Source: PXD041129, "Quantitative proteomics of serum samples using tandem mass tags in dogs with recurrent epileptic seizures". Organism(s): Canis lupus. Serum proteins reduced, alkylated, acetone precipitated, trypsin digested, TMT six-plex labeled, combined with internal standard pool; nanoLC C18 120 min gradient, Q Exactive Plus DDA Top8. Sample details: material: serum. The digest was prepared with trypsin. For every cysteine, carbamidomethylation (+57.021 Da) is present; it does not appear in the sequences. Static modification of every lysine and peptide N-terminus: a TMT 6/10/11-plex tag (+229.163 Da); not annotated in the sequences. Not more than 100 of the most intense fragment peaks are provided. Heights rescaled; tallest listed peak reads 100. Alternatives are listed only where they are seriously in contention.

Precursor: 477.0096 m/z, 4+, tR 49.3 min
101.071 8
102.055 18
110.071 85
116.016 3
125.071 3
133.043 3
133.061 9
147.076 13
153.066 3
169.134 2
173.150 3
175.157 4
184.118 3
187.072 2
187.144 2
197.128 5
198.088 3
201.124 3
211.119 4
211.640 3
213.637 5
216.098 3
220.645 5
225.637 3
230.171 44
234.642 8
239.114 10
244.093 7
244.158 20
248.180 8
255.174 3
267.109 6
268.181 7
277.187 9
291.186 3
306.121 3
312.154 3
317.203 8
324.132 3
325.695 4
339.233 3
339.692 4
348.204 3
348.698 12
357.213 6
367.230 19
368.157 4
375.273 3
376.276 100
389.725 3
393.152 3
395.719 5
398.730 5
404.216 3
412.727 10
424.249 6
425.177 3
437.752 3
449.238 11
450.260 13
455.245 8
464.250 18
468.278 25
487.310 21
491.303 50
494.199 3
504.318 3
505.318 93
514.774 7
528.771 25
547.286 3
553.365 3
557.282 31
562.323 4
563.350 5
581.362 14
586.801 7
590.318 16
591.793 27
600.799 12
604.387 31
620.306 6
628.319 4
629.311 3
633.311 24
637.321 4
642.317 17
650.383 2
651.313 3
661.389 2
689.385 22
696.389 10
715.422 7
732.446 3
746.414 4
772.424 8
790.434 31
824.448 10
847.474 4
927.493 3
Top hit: SCLVTHEGSTVEK (secure)
Elemental formula: C75[13C]8H139N19[15N]2O27S | Theoretical neutral mass: 1904.0079 Da | Precursor error: +0.7 ppm | Bond coverage: 11 of 12 | Measured neutral mass: 1904.009 Da
Ions assigned: y(1) at 376.276 | y(2) at 505.318 | immonium H at 110.071 | tag ion at 230.171 | b(8)++ at 557.282 | y(3) at 604.387 | b(5) at 790.434 | b(9)-H2O++ at 591.793 | b(7)++ at 528.771 | b(4) at 689.385 | y(2)-H2O at 487.310 | y(2)-H2O++ at 244.158 | b(6)++ at 464.250 | immonium E at 102.055 | b(10)-H2O++ at 642.317 | b(3) at 590.318 | b(9)++ at 600.799 | a(2) at 449.238 | internal TH at 239.114 | b(5)-H2O at 772.424 | b(6)-H2O++ at 455.245 | b(1) at 317.203 | internal HE at 267.109 | internal THE at 368.157 | a(3) at 562.323 | internal TH-CO at 211.119 | immonium C(cam) at 133.043 | internal VT at 201.124 | internal HEG at 324.132 | b(6) at 927.493 | internal THEG at 425.177 | internal HEG-H2O at 306.121 | a(4) at 661.389 | internal EG at 187.072